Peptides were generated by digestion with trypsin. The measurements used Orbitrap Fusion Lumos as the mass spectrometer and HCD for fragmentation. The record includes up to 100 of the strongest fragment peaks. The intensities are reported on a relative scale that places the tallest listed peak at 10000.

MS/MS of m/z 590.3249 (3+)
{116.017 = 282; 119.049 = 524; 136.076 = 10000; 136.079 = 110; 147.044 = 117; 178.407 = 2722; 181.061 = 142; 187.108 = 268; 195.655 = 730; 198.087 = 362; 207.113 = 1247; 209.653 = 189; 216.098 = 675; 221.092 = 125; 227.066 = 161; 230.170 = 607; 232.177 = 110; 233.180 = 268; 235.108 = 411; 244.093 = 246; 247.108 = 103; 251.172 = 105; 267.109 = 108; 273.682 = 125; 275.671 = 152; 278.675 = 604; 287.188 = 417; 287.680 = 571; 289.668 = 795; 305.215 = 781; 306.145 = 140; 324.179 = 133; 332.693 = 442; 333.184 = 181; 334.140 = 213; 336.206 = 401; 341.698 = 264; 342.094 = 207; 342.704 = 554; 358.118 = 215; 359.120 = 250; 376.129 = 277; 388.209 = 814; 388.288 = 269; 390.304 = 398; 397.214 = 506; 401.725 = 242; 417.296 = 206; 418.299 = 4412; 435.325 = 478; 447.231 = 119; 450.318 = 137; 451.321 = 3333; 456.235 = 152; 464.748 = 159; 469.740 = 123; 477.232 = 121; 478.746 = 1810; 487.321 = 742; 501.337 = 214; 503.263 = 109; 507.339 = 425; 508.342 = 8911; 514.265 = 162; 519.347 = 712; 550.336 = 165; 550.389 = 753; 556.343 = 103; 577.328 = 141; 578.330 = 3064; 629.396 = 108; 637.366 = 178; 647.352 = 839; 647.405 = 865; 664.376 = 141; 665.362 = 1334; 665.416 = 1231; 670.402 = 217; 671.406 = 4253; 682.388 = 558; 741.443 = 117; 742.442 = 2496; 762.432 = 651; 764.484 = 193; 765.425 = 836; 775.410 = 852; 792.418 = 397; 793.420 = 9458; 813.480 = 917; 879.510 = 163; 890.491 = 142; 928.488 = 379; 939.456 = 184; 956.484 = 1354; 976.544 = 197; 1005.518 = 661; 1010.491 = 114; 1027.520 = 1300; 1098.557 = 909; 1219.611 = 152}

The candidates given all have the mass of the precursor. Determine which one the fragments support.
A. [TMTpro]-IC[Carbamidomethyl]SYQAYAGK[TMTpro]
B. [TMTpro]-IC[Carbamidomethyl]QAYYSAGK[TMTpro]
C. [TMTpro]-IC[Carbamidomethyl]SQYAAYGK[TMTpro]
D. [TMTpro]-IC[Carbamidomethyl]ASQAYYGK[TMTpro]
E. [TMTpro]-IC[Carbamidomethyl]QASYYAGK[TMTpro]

C, [TMTpro]-IC[Carbamidomethyl]SQYAAYGK[TMTpro]. Count the b and y ions that match: 9 for A, 4 for B, 14 for C, 7 for D and 6 for E.

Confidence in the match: almost certain
Labelled peaks:
  136.076 Y immonium
  793.420 b4
  508.342 y2
  418.299 b1
  671.406 y3
  451.321 y1
  578.330 b2
  742.442 y4
  956.484 b5
  665.362 b3
  1027.520 b6
  207.113 int. YA-CO
  813.480 y5
  1098.557 b7
  775.410 b4-H2O
  647.352 b3-H2O
  765.425 a4
  305.215 intact tag
  216.098 int. SQ
  235.108 int. YA
  336.206 y3^2
  390.304 a1
  928.488 a5
  198.087 int. SQ-H2O
  376.129 int. C[Carbamidomethyl]SQ
  358.118 int. C[Carbamidomethyl]SQ-H2O
  976.544 y6
  939.456 b5-NH3
  637.366 a3
  550.336 a2
  306.145 int. YAA
  221.092 int. YG
  1010.491 b6-NH3